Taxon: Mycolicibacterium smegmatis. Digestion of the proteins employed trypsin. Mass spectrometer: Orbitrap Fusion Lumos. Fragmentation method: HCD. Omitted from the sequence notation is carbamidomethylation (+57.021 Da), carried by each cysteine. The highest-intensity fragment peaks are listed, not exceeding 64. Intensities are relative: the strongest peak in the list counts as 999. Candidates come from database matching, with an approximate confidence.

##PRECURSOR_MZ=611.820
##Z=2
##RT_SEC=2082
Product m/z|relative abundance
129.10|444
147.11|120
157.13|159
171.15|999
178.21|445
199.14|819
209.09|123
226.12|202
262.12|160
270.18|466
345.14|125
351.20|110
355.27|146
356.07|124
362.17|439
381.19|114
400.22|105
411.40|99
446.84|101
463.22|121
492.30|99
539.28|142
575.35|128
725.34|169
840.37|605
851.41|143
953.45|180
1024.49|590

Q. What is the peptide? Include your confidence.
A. VVAIDADTSFGK - 0.99

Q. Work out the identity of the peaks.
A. [(129.10, "y1-H2O"), (147.11, "y1"), (171.15, "a2"), (199.14, "b2"), (270.18, "b3"), (351.20, "y3"), (539.28, "y5"), (725.34, "y7"), (840.37, "y8"), (953.45, "y9"), (1024.49, "y10")]

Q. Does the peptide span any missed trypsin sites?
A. The peptide contains none.

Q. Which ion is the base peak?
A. m/z 171.15 is labelled a2, which refers to the first 2 residues (VV), charge 1+, minus CO.

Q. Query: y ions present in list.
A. y1, y3, y5, y7, y8, y9 and y10.